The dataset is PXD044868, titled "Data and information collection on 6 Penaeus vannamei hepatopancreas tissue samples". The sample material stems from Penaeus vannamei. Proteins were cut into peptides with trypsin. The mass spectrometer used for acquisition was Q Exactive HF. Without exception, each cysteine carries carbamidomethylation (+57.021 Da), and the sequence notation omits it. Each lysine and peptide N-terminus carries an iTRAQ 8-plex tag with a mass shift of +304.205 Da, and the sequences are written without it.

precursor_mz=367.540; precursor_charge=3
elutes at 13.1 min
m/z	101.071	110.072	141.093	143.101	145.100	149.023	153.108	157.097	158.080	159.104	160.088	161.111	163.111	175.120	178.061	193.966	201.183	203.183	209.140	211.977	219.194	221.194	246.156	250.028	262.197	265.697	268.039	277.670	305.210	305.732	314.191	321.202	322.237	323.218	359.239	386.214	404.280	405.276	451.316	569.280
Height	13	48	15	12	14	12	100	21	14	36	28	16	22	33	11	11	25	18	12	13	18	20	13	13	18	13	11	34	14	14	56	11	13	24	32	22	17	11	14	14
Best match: VQGEAHR
Reliability: 90%
Mods: only the fixed ones | Calculated mass: 1099.6041 Da | Bonds covered: 3 of 6 | Measured neutral mass: 1099.598 Da
Fragment matches: 101.07 is imm Q, 110.07 is imm H, 175.12 is y(1), 404.28 is b(1), 569.28 is y(5)